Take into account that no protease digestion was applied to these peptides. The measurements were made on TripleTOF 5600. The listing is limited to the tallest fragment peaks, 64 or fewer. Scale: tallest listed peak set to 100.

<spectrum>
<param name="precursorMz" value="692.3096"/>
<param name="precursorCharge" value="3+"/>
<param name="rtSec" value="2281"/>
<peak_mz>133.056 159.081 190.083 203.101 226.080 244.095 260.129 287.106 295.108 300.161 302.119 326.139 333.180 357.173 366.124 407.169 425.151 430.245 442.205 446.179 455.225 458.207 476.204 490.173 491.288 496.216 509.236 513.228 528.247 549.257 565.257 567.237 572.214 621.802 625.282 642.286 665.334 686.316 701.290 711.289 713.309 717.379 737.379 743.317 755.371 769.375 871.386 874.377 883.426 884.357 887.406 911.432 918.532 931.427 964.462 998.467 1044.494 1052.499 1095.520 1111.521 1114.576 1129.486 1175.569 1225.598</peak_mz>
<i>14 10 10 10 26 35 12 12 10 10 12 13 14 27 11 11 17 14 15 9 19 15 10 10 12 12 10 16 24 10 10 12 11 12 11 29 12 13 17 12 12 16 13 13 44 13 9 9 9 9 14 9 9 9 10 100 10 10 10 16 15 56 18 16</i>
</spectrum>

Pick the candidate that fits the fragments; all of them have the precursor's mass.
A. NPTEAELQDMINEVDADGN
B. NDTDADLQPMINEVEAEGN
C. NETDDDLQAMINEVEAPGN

Which one? A, NPTEAELQDMINEVDADGN. The b and y ions that match come to 9 for A, 2 for B and 3 for C.

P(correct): 0.99
Peak assignments: 133.056 y1+, 190.083 y2+, 244.095 internal ADG, 287.106 y3-H2O+, 425.151 b4-NH3+, 442.205 b4+, 496.216 b5-NH3+, 513.228 b5+, 572.214 y6-H2O+, 642.286 b6+, 686.316 prec-H2O+++, 701.290 y7-H2O+, 737.379 b7-H2O+, 755.371 b7+, 883.426 b8+, 998.467 b9+, 1111.521 b10-H2O+, 1129.486 b10+, 1225.598 b11-NH3+